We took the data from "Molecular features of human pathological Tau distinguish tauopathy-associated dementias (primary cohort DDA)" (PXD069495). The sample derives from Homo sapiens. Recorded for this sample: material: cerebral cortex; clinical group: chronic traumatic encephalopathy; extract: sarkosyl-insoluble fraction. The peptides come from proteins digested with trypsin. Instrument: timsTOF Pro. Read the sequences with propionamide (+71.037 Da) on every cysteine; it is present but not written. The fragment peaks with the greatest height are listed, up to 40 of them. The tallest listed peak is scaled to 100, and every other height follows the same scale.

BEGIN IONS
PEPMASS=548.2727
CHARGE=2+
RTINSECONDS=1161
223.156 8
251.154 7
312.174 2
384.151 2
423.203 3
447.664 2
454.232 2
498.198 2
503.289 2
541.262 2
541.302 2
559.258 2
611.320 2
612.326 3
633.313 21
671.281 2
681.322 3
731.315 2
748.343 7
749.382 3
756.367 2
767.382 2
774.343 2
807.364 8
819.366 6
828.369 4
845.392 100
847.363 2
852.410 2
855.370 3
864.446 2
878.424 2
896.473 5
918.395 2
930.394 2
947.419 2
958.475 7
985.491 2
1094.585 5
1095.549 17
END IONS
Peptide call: HLPDGNICR (99%)
Modified residues: only the fixed ones | Elemental formula: C45H74N16O14S | Calculated monoisotopic mass: 1094.5291 Da | Mass error: +1.6 ppm | Cleavages seen: 4 of 8 | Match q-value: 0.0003 | Protein: Serine hydrolase BPHL (BPHL, Q86WA6) | Position in protein: 218-226 | Order taken from the database: G5-R9
Ion assignments:
m/z 633.313: y(5)
m/z 748.343: y(6)
m/z 845.392: y(7)
m/z 423.203: y(7)++
m/z 958.475: y(8)
m/z 251.154: b(2)
m/z 559.258: y(4)-NH3
m/z 731.315: y(6)-NH3
m/z 828.369: y(7)-NH3
m/z 223.156: a(2)
m/z 384.151: internal-PDGN
m/z 671.281: internal-PDGNIC